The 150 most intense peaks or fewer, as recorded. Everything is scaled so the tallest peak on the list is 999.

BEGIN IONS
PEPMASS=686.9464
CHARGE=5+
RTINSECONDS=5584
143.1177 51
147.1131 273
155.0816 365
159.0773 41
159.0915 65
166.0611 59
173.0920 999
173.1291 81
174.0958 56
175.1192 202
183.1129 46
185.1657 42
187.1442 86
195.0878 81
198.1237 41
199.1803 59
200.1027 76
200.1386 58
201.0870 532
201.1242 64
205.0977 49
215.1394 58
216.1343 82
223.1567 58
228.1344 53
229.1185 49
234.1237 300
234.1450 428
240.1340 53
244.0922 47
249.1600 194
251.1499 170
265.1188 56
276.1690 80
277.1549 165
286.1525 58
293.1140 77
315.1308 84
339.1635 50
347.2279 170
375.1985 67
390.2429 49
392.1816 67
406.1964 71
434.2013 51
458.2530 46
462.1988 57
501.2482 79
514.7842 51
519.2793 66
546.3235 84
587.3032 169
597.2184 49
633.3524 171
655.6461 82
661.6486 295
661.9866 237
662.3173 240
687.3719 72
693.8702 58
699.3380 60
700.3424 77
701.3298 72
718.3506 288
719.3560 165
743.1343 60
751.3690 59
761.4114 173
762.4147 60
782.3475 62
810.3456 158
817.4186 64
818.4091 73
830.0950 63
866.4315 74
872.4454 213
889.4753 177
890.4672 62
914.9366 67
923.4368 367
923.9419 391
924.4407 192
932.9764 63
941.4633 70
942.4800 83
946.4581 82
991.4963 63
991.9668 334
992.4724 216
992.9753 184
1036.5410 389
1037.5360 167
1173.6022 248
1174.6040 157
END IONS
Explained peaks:
- 147.1131: y1
- 159.0773: int. GT
- 173.0920: a2
- 173.1291: int. LS-CO
- 174.0958: a2 isotope
- 183.1129: int. LS-H2O
- 195.0878: int. HG
- 200.1027: int. AQ
- 200.1386: int. QV-CO
- 201.0870: b2
- 201.1242: int. LS
- 216.1343: y2-H2O
- 223.1567: int. IH-CO
- 228.1344: int. QV
- 229.1185: int. VE
- 234.1450: y2
- 244.0922: int. EN
- 249.1600: int. YL-CO
- 251.1499: int. IH
- 265.1188: int. EY-CO
- 276.1690: int. FK
- 277.1549: int. YL
- 293.1140: int. EY
- 315.1308: b3
- 347.2279: y3
- 392.1816: int. VEY
- 406.1964: int. EYL
- 434.2013: a4
- 458.2530: y4-NH3
- 462.1988: b4
- 501.2482: y13^3
- 519.2793: int. EYLL
- 546.3235: y5
- 587.3032: y10^2
- 633.3524: y6
- 661.6486: y18^3
- 661.9866: y18^3 isotope
- 662.3173: y18^3 2nd isotope
- 693.8702: y12^2
- 699.3380: y19^3
- 700.3424: b6-H2O
- 701.3298: b6-NH3
- 718.3506: b6
- 719.3560: b6 isotope
- 751.3690: y13^2
- 761.4114: y7
- 762.4147: y7 isotope
- 817.4186: b7
- 872.4454: b15^2
- 889.4753: y8
- 914.9366: y17-NH3^2
- 923.4368: y17^2
- 923.9419: y17^2 isotope
- 924.4407: y17^2 2nd isotope
- 946.4581: b8
- 991.9668: y18^2
- 992.4724: y18^2 isotope
- 992.9753: y18^2 2nd isotope
- 1036.5410: y9
- 1037.5360: y9 isotope
- 1173.6022: y10
- 1174.6040: y10 isotope
Top hit: AENFKQVEYLLIHGTADDNVHFQQSAQLSK (secure)
Mods: none
Chemical formula: C152H232N42O49
Calculated mass: 3429.6953 Da
Precursor mass error: +0.1 ppm
Intensity explained: 78%
Backbone bonds with an ion: 21 of 29
Precursor neutral mass: 3429.696 Da

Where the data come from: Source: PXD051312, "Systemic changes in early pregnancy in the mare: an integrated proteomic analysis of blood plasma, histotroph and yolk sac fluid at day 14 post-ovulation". The specimen is from Equus caballus. Proteins were cut into peptides with trypsin. Fragmentation by HCD.